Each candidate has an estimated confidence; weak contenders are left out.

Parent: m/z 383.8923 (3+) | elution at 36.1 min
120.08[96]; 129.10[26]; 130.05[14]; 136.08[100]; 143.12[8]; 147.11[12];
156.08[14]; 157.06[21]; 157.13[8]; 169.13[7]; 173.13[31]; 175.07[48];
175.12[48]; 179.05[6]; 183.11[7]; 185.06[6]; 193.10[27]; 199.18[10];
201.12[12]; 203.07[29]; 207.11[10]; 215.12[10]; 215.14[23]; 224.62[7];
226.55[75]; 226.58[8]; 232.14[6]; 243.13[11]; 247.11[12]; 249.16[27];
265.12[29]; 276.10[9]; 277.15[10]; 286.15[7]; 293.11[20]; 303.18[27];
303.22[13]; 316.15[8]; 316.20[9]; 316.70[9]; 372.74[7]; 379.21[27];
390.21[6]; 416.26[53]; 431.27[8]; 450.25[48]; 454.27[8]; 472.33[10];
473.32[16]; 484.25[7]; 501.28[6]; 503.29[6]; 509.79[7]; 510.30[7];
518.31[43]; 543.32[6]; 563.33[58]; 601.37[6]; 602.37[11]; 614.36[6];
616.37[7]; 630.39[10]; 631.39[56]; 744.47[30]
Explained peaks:
ion	m/z
imm(Y)	136.08
y5	631.39
y4	518.31
y6	744.47
y1-H2O	129.10
a2	215.14
y2	303.22
y1	147.11
b2	243.13
y5(2+)	316.20
y3	431.27
y7(2+)	454.27
y6(2+)	372.74
y8-H2O(2+)	509.79
b5-H2O	614.36
b4-H2O	501.28
Suggested sequence: IEYLLSQRK [high, 99%]
Chemical formula: C52H88N14O15 | Explained intensity: 28% | Backbone bonds with an ion: 7 of 8 | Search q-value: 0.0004 | Protein match: Phospho-sugar mutase (CBS1_03985, A0ABX5QRM6) | Residues: 331-339 | Species: Fervidobacterium changbaicum | Neutral mass: 1148.655 Da | Order not shown by the fragments: I1-E2

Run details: Sample species: Fervidobacterium changbaicum. Sample conditions: strain: CBS-1; genome: CP026721. The enzyme used for digestion was trypsin. The instrument used was Orbitrap Exploris 480.